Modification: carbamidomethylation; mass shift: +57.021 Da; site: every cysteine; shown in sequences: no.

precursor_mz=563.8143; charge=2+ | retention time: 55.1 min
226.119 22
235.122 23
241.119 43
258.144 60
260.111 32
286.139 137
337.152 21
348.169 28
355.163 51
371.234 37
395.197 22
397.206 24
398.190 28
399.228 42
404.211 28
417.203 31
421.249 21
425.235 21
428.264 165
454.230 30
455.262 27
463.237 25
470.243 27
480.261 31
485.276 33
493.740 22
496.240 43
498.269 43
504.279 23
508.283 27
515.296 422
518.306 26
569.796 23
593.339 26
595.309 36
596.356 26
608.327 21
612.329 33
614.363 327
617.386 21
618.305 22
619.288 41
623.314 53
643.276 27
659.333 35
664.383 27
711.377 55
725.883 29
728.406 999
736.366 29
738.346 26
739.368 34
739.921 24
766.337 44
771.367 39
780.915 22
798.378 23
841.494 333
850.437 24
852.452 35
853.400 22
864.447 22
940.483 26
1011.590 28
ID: N[Deamidated]GLINVSPVGR
Assignment confidence: confident, 98%
Mods: deamidation on N1; Calculated monoisotopic mass: 1125.6142 Da; Mass error: -0.2 ppm; Intensity explained: 67%; Bond coverage: 6 of 10; Residues the ladder does not order: G2-L3, P8-R11
Identified fragments:
258.144 a3
286.139 b3
399.228 b4
421.249 y8^2+
428.264 y4
496.240 b5-NH3
498.269 y5-NH3
515.296 y5
595.309 b6-NH3
596.356 y6-H2O
612.329 b6
614.363 y6
711.377 y7-NH3
728.406 y7
841.494 y8
1011.590 y10

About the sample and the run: Source species: Adineta vaga. Experimental condition: material: whole animal soluble protein extract. Protease: trypsin. The data come from timsTOF Pro.